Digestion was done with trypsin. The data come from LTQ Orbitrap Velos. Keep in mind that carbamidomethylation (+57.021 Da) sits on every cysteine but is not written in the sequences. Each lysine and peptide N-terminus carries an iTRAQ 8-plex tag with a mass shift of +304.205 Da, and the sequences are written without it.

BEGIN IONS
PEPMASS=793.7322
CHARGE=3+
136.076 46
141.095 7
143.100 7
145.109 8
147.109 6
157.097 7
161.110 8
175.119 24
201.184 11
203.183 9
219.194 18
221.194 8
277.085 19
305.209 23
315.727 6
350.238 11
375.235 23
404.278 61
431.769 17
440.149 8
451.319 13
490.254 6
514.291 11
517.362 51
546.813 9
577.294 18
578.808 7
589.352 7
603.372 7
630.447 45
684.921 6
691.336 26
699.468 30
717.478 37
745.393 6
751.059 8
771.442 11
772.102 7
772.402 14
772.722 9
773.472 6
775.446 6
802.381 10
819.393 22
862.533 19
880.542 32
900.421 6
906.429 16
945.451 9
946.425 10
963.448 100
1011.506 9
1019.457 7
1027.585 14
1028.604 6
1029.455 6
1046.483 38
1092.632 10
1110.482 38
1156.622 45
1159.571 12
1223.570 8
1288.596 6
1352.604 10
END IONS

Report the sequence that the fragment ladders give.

Precursor: m/z 793.7322; charge: 3+; neutral mass: 2378.175 Da.

y ions read from the C-terminal end; the starting point is water plus a proton (19.018):
y1 175.119: +156.101 = R
y3 375.235: +200.116 = a gap, perhaps L/I + S, or T + V
y5 577.294: +202.059 = a gap, perhaps A + M, or D + S
y6 691.336: +114.042 = N
y7 819.393: +128.057 = Q
y8 906.429: +87.036 = S
y9 963.448: +57.019 = G
y10 1110.482: +147.034 = M(+15.99)
y11 1223.570: +113.088 = L/I
y12 1352.604: +129.034 = E
Mass difference, last y ion to MH+: 1026.58 = residues not identified by this step

b ions, from the N-terminus, starting at a proton (1.007):
b1 404.278: +403.271 = V with the terminal +304.21
b2 517.362: +113.084 = L/I
b3 630.447: +113.085 = L/I
b4 717.478: +87.031 = S
b5 880.542: +163.064 = Y
b6 1027.585: +147.043 = M(+15.99)
b7 1156.622: +129.037 = E

The steps fix VLLSYM(+15.99)ELM(+15.99)GSQN[202.059][200.116]R, where a mass stands for residues that they leave open. Each L may be isoleucine.

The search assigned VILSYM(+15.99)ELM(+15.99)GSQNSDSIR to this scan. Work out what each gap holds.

Gap 202.059 -> SD (202.059)
Gap 200.116 -> SI (200.116)
Whole peptide: calculated 2378.176 Da, measured 2378.175.

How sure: 99%
Ion assignments:
immonium Y: 136.076
y1: 175.119
internal-M(+15.99)E: 277.085
y3: 375.235
b1: 404.278
internal-YM(+15.99)E: 440.149
b2: 517.362
y5: 577.294
b3: 630.447
y6: 691.336
b4-H2O: 699.468
b4: 717.478
precursor-CH4SO^3: 772.402
y7: 819.393
b5-H2O: 862.533
b5: 880.542
y8: 906.429
y9-NH3: 946.425
y9: 963.448
b6: 1027.585
y10-CH4SO: 1046.483
y10: 1110.482
b7: 1156.622
y11-CH4SO: 1159.571
y11: 1223.570
y12: 1352.604